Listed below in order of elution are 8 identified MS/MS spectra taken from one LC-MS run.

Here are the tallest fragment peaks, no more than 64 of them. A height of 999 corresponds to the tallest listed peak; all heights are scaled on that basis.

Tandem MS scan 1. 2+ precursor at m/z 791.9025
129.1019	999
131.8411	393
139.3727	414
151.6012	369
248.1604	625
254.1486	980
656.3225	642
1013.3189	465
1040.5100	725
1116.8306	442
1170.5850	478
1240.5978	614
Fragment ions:
ion	m/z
y2	248.1604
y8	1040.5100
y10	1240.5978
y11^2	656.3225
y1-H2O	129.1019
b3-H2O	254.1486
Top hit: ATVAAEDKEEYKTK
How sure: 0.90
Mass error: +1.2 ppm
Intensity explained: 64%
Stretches of unproven order: A1-V3, A5-E6, D7-K12, T13-K14

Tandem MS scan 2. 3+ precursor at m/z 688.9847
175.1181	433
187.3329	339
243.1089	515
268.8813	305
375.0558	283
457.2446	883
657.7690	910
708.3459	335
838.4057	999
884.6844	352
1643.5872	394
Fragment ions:
ion	m/z
y1	175.1181
y7^2	457.2446
y12^2	708.3459
y14^2	838.4057
b3	243.1089
Top hit: NGAM[+15.9949]PYGDKSDPEDIRQR
How sure: 0.90
Mass error: -0.4 ppm
Intensity explained: 55%
Stretches of unproven order: N1-A3, P5-Y6, G7-D11, P12-Q17

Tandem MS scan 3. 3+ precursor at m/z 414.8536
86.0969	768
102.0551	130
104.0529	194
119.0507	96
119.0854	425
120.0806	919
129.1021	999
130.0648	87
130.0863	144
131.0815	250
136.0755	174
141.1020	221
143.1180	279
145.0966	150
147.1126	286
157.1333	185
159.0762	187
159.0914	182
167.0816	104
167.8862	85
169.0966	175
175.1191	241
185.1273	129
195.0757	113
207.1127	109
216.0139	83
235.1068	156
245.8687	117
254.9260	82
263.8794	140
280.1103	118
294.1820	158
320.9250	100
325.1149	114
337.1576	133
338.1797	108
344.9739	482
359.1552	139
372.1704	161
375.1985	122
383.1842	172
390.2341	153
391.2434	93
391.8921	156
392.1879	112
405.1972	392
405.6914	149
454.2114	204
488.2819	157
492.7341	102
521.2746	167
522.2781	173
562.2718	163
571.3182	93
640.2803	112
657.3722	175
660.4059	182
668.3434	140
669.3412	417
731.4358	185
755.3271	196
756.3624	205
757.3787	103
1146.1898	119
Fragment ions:
ion	m/z
y1	147.1126
y2	294.1820
y3	454.2114
y5	755.3271
y7^2	492.7341
y1-H2O	129.1021
y1-NH3	130.0863
a1	102.0551
imm(F)	120.0806
imm(W)	159.0914
Top hit: EETKDWC[+57.0215]FK
How sure: 0.99
Mass error: +0.2 ppm
Intensity explained: 26%
Stretches of unproven order: T3-K4, D5-W6

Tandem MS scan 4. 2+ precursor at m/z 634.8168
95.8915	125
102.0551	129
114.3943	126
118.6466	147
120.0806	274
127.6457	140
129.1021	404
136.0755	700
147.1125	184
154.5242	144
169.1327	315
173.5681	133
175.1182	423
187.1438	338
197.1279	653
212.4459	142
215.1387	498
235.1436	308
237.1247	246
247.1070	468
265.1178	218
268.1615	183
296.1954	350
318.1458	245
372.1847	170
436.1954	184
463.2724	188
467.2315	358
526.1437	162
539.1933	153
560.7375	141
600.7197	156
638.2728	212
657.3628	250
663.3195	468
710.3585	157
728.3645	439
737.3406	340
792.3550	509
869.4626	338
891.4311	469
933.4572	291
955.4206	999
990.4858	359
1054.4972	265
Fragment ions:
ion	m/z
y1	175.1182
y3	436.1954
y5	663.3195
y6	792.3550
y7	955.4206
y8	1054.4972
b2	215.1387
y6-CH4SO	728.3645
y7-CH4SO	891.4311
b2-H2O	197.1279
b3-H2O	296.1954
a2	187.1438
imm(E)	102.0551
imm(Y)	136.0755
Top hit: LTVYENIM[+15.9949]NR
How sure: 0.99
Mass error: -3.2 ppm
Intensity explained: 48%
Stretches of unproven order: L1-T2, N6-I7, M8-N9

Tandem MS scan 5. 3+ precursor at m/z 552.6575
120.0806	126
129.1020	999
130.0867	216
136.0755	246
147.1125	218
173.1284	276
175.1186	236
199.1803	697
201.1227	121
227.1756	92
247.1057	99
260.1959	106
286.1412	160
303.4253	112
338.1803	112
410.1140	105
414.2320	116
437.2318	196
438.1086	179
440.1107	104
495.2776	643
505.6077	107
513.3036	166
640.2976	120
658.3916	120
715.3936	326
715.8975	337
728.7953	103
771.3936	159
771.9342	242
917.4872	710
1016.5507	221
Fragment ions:
ion	m/z
y1	147.1125
y2	260.1959
y8	917.4872
y9	1016.5507
y13^2	715.3936
y14^2	771.9342
b2	227.1756
y1-H2O	129.1020
y1-NH3	130.0867
a2	199.1803
int(DGLK)	414.2320
y13^2 13C	715.8975
Top hit: IIDGLKVPSTDKELK
How sure: 0.90
Mass error: +0.1 ppm
Intensity explained: 55%
Stretches of unproven order: D3-K6, P8-E13

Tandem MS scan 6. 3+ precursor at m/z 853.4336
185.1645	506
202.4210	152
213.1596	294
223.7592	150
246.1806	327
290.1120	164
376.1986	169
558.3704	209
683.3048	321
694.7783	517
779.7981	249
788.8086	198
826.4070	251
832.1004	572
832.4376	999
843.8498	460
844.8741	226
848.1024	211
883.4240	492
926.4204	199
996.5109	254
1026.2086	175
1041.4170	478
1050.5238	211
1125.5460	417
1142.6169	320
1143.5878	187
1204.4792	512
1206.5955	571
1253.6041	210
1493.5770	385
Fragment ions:
ion	m/z
y2	246.1806
y5	558.3704
y9	1050.5238
y11	1206.5955
b7	826.4070
b8	883.4240
b9	996.5109
b10	1125.5460
b11	1253.6041
y11-CH4SO	1142.6169
prec-CH4SO^3	832.1004
prec-CH4SO^3 13C	832.4376
Top hit: RPNTDELGLEQVGVEM[+15.9949]TDRGVVK
How sure: 0.90
Mass error: -0.6 ppm
Intensity explained: 47%
Stretches of unproven order: R1-L7, G13-V14, E15-D18, R19-V21, V22-K23

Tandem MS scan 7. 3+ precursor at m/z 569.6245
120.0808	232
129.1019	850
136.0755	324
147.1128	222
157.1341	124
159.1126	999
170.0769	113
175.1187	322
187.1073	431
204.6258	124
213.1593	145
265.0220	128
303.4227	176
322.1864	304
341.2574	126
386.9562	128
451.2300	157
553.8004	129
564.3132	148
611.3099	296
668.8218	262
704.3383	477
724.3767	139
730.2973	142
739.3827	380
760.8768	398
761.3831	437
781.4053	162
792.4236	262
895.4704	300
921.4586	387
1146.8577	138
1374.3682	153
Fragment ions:
ion	m/z
y1	175.1187
y2	322.1864
y3	451.2300
y4	564.3132
y6	792.4236
y7	921.4586
y9^2	553.8004
y10^2	611.3099
y11^2	668.8218
y12^2	704.3383
y13^2	760.8768
b2	187.1073
a2	159.1126
int(VI)	213.1593
imm(F)	120.0808
y13^2 13C	761.3831
Top hit: SVIADDGKEEVIEFR
How sure: 0.99
Mass error: -0.4 ppm
Intensity explained: 59%
Stretches of unproven order: S1-V2, G7-K8, E10-V11

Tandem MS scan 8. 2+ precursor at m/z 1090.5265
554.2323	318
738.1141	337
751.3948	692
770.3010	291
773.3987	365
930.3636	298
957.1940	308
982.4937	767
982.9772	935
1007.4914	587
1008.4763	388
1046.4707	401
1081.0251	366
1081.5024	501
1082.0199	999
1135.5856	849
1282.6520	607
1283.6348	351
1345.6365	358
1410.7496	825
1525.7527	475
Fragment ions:
ion	m/z
y10	1007.4914
y11	1135.5856
y12	1282.6520
y13	1410.7496
y18^2	982.4937
b7	770.3010
prec-NH3^2	1082.0199
Top hit: SEFGSFDKFKEQFGAAATGR
How sure: 0.90
Mass error: +2.3 ppm
Intensity explained: 45%
Stretches of unproven order: S1-E2, F3-D7, E11-R20

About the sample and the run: The sample material stems from Bacillus atrophaeus ATCC 9372. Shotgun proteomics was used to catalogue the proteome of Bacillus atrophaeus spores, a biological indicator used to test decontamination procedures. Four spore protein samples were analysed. Recorded for this sample: strain: ATCC 9372; material: spores; extract: SDS-PAGE single band, trypsin digest. The protease here was trypsin. Mass spectrometer: Q Exactive HF.